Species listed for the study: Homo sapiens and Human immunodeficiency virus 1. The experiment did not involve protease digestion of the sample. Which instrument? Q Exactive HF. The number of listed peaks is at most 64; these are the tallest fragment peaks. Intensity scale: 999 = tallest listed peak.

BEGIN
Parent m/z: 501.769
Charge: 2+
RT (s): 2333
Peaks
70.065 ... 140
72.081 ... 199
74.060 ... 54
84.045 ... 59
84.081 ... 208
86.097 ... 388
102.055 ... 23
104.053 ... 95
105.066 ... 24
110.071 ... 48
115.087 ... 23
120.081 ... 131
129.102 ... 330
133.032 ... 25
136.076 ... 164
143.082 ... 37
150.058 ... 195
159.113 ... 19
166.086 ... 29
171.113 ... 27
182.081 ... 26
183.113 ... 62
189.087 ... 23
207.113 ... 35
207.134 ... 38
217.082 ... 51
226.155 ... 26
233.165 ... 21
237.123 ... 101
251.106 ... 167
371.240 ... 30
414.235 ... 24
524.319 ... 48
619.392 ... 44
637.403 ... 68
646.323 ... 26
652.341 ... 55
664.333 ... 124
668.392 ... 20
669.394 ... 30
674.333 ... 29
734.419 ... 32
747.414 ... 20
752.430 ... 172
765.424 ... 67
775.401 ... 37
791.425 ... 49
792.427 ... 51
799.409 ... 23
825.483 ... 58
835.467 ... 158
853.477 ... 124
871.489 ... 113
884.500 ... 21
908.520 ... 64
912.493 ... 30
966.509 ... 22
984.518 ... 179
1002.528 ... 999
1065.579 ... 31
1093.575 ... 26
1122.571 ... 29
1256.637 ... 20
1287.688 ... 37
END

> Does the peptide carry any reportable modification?
Yes, this peptide carries cyclisation to pyroglutamate on the N-terminus.

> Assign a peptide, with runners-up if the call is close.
{"[-17.0265]-QVKGKIDTM": "99%"}

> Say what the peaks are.
72.081 immonium V; 74.060 immonium T; 84.045 a1; 84.081 immonium K-NH3; 86.097 immonium L/I; 104.053 immonium M; 150.058 y1; 183.113 a2; 251.106 y2; 414.235 GKID internal; 524.319 b5; 619.392 b6-H2O; 637.403 b6; 646.323 y6-H2O; 664.333 y6; 734.419 b7-H2O; 752.430 b7; 775.401 y7-NH3; 792.427 y7; 825.483 a8; 835.467 b8-H2O; 853.477 b8; 1002.528 parent

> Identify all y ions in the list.
y1, y2, y6 and y7.

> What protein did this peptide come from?
Mediator of RNA polymerase II transcription subunit 10 (MED10, Q9BTT4, Homo sapiens), residues 94 to 102.

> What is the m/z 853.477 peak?
That's b8 at m/z 853.477, in other words the first 8 residues (QVKGKIDT), charge 1+.